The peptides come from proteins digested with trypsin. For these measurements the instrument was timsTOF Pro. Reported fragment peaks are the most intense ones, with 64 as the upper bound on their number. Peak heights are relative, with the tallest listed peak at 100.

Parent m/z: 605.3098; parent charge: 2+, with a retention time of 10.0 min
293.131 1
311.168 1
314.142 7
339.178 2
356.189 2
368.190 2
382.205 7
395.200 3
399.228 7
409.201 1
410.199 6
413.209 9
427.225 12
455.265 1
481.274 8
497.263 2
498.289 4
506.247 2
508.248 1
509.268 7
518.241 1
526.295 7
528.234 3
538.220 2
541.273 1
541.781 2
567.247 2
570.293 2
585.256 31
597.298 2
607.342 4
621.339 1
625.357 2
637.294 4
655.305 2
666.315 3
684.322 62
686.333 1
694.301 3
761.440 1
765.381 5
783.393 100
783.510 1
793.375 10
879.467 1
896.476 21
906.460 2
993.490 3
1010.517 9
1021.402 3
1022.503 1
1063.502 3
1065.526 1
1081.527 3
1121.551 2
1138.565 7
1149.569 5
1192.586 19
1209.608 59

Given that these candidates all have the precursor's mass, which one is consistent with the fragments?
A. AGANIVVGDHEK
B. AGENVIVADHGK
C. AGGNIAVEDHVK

AGANIVVGDHEK, choice A. Series b and y, matched ions: 13 for A, 2 for B and 3 for C.

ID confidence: 99%
Fragment ions:
* 314.142 = b4
* 356.189 = internal-GANI
* 395.200 = y3-H2O
* 399.228 = a5
* 410.199 = b5-NH3
* 413.209 = y3
* 427.225 = b5
* 509.268 = b6-NH3
* 526.295 = b6
* 528.234 = y4
* 541.273 = y10 2+
* 567.247 = y5-H2O
* 585.256 = y5
* 607.342 = b7-H2O
* 625.357 = b7
* 666.315 = y6-H2O
* 684.322 = y6
* 765.381 = y7-H2O
* 783.393 = y7
* 896.476 = y8
* 993.490 = y9-NH3
* 1010.517 = y9
* 1063.502 = b11
* 1121.551 = y11-NH3
* 1138.565 = y11
* 1209.608 = precursor